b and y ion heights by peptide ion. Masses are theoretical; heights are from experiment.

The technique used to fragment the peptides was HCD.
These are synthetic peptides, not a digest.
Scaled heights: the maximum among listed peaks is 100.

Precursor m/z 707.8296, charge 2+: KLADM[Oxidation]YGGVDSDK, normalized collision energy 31
    147.113(57) y1
    242.186(34) b2
    262.140(38) y2
    313.223(21) b3
    349.172(100) y3
    428.250(67) b4
    464.199(55) y4
    494.208(2) y9++
    533.747(1) b10++
    563.267(14) y5
    575.286(9) b5
    620.289(26) y6
    643.782(7) y12++
    677.310(84) y7
    738.349(16) b6
    795.371(8) b7
    840.373(60) y8
    852.392(13) b8
    951.460(22) b9
    987.409(56) y9
    1066.487(41) b10
    1102.436(35) y10
    1153.519(7) b11
    1173.473(94) y11
    1268.546(24) b12
    1286.557(48) y12

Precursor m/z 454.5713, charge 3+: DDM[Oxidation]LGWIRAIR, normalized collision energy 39
    175.119(47) y1
    231.061(13) b2
    258.174(5) y4++
    288.203(6) y2
    314.716(13) y5++
    359.240(20) y3
    378.097(12) b3
    407.756(19) y6++
    436.267(100) y7++
    492.809(68) y8++
    515.341(1) y4
    566.326(3) y9++
    628.425(1) y5

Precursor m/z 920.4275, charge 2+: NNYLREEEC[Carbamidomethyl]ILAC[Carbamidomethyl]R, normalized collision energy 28
    175.119(90) y1
    229.093(52) b2
    335.150(19) y2
    392.156(66) b3
    406.187(45) y3
    519.271(45) y4
    604.754(40) b9++
    632.355(14) y5
    661.342(36) b5
    668.311(14) y10++
    790.384(12) b6
    792.385(100) y6
    806.385(17) y12++
    863.406(57) y13++
    1048.469(76) b8
    1050.471(61) y8
    1179.513(97) y9
    1208.500(18) b9
    1321.584(61) b10
    1434.668(53) b11
    1505.705(47) b12
    1665.736(42) b13

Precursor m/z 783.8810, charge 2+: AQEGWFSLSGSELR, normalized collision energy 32
    175.119(19) y1
    200.103(69) b2
    288.203(11) y2
    329.146(15) b3
    386.167(8) b4
    417.246(3) y3
    504.278(6) y4
    561.299(29) y5
    572.246(9) b5
    648.331(60) y6
    719.315(4) b6
    761.415(34) y7
    806.347(2) b7
    848.447(94) y8
    919.431(1) b8
    995.516(100) y9
    1181.595(20) y10
    1238.616(39) y11
    1367.659(36) y12

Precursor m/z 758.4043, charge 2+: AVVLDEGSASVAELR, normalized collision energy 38
    171.113(100) b2
    175.119(60) y1
    270.181(46) b3
    288.203(33) y2
    417.246(6) y3
    488.283(14) y4
    567.275(4) y11++
    587.351(9) y5
    674.383(21) y6
    745.420(17) y7
    771.388(6) b8
    832.452(21) y8
    889.474(60) y9
    1018.516(50) y10
    1133.543(61) y11
    1246.627(32) y12
    1345.696(12) y13

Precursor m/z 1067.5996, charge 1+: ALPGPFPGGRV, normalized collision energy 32
    331.209(5) y3
    436.255(5) b5
    485.283(52) y5
    583.324(24) b6
    729.404(24) y7
    786.426(10) y8
    883.478(100) y9
    950.521(39) b10
    996.562(8) y10

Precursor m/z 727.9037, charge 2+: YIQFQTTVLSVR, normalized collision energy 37
    175.119(37) y1
    277.155(25) b2
    361.219(27) y3
    405.213(20) b3
    474.303(22) y4
    573.372(21) y5
    674.420(37) y6
    775.467(72) y7
    903.526(66) y8
    1050.594(100) y9
    1178.653(44) y10

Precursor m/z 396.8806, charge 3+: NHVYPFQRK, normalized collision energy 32
    147.113(31) y1
    216.140(4) y3++
    252.109(76) b2
    303.214(15) y2
    306.150(17) b5++
    338.200(70) y5++
    351.178(81) b3
    419.732(21) y6++
    431.272(100) y3
    469.266(11) y7++
    514.241(75) b4
    537.796(4) y8++
    578.341(72) y4
    675.394(64) y5
    838.457(5) y6

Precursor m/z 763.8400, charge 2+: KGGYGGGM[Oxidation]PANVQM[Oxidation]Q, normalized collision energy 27
    147.076(30) y1
    186.124(3) b2
    243.145(1) b3
    294.112(100) y2
    362.658(1) b8++
    406.208(7) b4
    411.184(1) b9++
    422.170(38) y3
    446.703(3) b10++
    463.230(3) b5
    503.724(7) b11++
    520.251(4) b6
    521.239(12) y4
    553.258(21) b12++
    577.273(5) b7
    617.288(13) b13++
    635.282(10) y5
    690.805(30) b14++
    724.308(67) b8
    803.372(45) y7
    821.361(2) b9
    892.398(24) b10
    950.407(1) y8
    1006.441(24) b11
    1007.428(8) y9
    1064.450(1) y10
    1105.510(46) b12
    1121.471(2) y11
    1233.568(47) b13
    1284.535(1) y12
    1380.604(7) b14

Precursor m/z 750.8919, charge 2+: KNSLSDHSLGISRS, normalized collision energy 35
    243.145(25) b2
    262.151(6) y2
    330.177(13) b3
    349.183(22) y3
    428.735(10) y8++
    435.209(1) b8++
    443.261(6) b4
    462.267(7) y4
    486.249(2) y9++
    519.289(39) y5
    529.765(9) y10++
    530.293(6) b5
    586.307(9) y11++
    629.823(19) y12++
    632.373(32) y6
    645.320(17) b6
    686.844(24) y13++
    698.371(9) b13++
    719.405(58) y7
    782.379(8) b7
    856.464(100) y8
    869.411(4) b8
    971.490(28) y9
    982.495(3) b9
    1039.517(2) b10
    1058.522(57) y10
    1152.601(3) b11
    1171.607(15) y11
    1258.639(23) y12
    1372.682(14) y13

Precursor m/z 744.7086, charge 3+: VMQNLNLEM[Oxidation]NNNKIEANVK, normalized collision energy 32
    147.113(39) y1
    231.116(52) b2
    246.181(35) y2
    359.175(32) b3
    360.224(34) y3
    431.261(62) y4
    473.218(18) b4
    515.288(4) y9++
    560.304(74) y5
    572.309(14) y10++
    586.302(16) b5
    645.827(37) y11++
    673.388(54) y6
    700.345(12) b6
    710.348(72) y12++
    766.891(60) y13++
    801.483(14) y7
    813.429(3) b7
    823.912(100) y14++
    880.454(48) y15++
    915.526(21) y8
    937.475(57) y16++
    993.972(28) b17++
    1001.505(32) y17++
    1029.569(15) y9
    1067.025(8) y18++
    1089.507(3) b9
    1143.612(23) y10
    1290.647(20) y11
    1419.690(17) y12
    1532.774(4) y13
    1646.817(3) y14